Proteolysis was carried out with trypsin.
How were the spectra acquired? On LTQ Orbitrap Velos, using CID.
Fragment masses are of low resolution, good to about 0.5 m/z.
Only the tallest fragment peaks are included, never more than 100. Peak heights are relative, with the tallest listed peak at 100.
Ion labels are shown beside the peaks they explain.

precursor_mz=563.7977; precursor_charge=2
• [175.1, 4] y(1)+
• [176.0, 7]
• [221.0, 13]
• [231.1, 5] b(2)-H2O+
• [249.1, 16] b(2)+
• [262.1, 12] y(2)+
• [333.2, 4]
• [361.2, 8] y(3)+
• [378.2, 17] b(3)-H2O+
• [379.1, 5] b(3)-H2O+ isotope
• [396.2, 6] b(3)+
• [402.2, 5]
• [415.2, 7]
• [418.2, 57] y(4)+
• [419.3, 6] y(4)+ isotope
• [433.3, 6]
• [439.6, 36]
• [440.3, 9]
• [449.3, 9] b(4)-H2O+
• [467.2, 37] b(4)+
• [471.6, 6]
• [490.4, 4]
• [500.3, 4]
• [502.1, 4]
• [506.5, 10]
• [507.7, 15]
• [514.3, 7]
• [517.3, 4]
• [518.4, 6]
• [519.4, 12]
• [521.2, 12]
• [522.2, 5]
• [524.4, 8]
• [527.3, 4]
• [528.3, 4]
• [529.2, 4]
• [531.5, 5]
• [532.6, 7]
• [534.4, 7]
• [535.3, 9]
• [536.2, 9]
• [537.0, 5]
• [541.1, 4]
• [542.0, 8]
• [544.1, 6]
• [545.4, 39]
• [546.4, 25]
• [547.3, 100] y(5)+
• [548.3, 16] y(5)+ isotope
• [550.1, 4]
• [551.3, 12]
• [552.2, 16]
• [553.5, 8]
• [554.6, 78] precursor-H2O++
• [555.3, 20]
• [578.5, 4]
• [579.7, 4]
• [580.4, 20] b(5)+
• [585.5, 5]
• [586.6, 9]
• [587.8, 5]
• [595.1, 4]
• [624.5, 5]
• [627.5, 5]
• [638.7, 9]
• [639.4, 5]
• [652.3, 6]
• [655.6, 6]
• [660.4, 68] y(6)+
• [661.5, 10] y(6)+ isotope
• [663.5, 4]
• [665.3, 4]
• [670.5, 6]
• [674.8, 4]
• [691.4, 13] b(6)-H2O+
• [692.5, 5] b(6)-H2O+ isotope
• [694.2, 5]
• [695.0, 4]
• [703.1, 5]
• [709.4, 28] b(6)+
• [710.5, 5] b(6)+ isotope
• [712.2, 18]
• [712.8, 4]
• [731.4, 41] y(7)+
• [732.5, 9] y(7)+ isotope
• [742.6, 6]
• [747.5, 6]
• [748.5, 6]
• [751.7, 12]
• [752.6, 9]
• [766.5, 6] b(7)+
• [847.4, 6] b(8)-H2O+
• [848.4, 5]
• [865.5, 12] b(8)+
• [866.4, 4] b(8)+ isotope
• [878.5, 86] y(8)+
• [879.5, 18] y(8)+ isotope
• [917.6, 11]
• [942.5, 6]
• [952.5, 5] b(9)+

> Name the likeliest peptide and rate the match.
FTFAIEGVSR
Estimated confidence: very strong
Runners-up: none

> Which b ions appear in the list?
b2, b3, b4, b5, b6, b7, b8 and b9.

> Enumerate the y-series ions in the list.
y1, y2, y3, y4, y5, y6, y7 and y8.